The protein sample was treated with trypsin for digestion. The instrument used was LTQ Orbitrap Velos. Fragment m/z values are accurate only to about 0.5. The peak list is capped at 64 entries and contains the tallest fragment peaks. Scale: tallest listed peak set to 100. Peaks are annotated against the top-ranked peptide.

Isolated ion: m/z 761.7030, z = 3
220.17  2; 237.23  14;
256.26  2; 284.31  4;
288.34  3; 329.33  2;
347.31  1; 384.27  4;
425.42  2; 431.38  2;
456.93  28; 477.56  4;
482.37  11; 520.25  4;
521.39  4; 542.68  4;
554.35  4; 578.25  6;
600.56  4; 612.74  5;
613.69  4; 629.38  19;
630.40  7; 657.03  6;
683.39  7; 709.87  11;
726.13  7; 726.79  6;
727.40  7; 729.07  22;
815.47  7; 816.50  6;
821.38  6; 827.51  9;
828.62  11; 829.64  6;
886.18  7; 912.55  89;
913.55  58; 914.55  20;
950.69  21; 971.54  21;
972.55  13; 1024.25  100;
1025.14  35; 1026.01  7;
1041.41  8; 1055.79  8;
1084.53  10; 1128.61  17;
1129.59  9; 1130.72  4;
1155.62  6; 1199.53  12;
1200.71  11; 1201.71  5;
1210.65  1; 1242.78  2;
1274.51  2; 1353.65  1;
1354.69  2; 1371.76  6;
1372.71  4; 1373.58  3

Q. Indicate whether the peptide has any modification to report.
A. No, none to report.

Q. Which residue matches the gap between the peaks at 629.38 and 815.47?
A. Between the peaks lies a gap of 186.09, matching tryptophan (W), for which the residue mass is 186.08.

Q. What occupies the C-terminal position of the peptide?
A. That is arginine (R).

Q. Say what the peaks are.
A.
237.23 b2
288.34 y2
384.27 b3
456.93 y7++
482.37 y4
578.25 b11++
600.56 y10++
629.38 y5
630.40 y5 iso1
729.07 y13++ or y19+++
815.47 y6
827.51 b7
828.62 y15++
886.18 y16++
912.55 y7
913.55 y7 iso1
950.69 y17++
1024.25 y18++
1084.53 b10
1128.61 y9
1129.59 y9 iso1
1155.62 b11
1199.53 y10
1200.71 y10 iso1
1353.65 b13-H2O
1371.76 b13
1372.71 b13 iso1

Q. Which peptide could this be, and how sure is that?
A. VHFEDAQTGVASEPWFGHLR [99%]

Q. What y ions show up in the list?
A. y2, y4, y5, y6, y7, y9, y10, y15, y16, y17 and y18.

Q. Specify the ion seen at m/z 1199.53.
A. The m/z 1199.53 peak is y10, meaning the last 10 residues (ASEPWFGHLR), charge 1+.